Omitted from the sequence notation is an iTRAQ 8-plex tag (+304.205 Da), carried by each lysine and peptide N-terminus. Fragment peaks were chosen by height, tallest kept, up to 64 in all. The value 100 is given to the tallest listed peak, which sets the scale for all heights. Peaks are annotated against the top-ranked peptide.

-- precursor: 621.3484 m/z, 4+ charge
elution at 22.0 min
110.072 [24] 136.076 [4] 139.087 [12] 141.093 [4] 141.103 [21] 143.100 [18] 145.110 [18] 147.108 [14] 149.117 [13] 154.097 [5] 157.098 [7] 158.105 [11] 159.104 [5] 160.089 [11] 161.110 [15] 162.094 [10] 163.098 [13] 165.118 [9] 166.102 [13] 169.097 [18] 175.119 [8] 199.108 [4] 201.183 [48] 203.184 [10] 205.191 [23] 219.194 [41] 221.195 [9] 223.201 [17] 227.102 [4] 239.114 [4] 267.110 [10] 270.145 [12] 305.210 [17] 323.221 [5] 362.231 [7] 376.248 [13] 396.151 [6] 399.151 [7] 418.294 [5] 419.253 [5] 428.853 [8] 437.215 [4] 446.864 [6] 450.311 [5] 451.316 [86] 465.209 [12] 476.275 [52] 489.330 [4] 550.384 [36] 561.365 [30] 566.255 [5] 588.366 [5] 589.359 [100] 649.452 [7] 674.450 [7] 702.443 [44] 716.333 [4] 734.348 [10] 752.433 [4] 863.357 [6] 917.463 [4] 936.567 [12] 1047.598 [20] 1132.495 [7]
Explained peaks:
110.072 → immonium H
270.145 → PAT internal
305.210 → cleaved tag
362.231 → b1
399.151 → PEGD internal
419.253 → b2
437.215 → TPTH internal
451.316 → y1
465.209 → PTHE internal
476.275 → b3
550.384 → y2
561.365 → a4
589.359 → b4
649.452 → y3
674.450 → a5
702.443 → b5
917.463 → b16++
1047.598 → y7
Candidates:
* GGGLLPATPTHEPEGDVVK (confidence 0.99)
Modifications: only the fixed ones
Formula: C96[13C]14H180N28[15N]2O34
Calculated mass: 2481.3689 Da
Matched intensity: 48%
Bond coverage: 9 of 18
Taxon: Acanthochromis polyacanthus
Observed mass: 2481.364 Da
Order not fixed by the main ion series: P6-E12, P13-D16

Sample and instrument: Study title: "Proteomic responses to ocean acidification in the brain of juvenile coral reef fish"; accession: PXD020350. Taxon: Acanthochromis polyacanthus. The digestion used trypsin. Recorded on Q Exactive HF.